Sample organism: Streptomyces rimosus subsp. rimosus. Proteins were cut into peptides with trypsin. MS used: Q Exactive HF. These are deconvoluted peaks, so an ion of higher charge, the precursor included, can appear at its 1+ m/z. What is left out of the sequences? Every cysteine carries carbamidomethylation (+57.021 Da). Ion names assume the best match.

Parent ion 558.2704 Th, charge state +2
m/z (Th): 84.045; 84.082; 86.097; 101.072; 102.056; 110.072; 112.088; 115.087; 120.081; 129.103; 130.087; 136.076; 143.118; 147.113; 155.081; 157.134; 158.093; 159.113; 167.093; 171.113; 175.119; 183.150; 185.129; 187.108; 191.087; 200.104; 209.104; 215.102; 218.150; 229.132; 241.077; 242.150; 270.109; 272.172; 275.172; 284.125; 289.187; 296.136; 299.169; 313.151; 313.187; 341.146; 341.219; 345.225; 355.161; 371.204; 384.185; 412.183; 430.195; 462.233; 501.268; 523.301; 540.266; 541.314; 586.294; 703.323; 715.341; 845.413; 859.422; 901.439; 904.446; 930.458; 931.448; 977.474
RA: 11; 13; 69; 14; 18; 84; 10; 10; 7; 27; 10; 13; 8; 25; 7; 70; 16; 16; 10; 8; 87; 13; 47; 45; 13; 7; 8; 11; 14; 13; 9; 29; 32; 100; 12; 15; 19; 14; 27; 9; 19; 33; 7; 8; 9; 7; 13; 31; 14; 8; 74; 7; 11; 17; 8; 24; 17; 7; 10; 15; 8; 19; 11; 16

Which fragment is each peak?
84.045 E-H2O immonium; 101.072 Q immonium; 102.056 E immonium; 112.088 R-NH3 immonium; 158.093 y1-NH3+; 175.119 y1+; 187.108 a2+; 215.102 b2+; 272.172 y2+; 284.125 b3-H2O+; 341.146 internal QDP; 412.183 internal AQDP; 586.294 y5+; 715.341 y6+; 901.439 y8+

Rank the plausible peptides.
DVSVEAQDPR - almost certain, 98%

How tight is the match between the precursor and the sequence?
Calculated m/z 558.2700 implies an error of +0.7 ppm.

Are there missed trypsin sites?
No.

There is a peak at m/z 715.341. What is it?
It is y6+ at m/z 715.341: the last 6 residues (EAQDPR), charge 1+.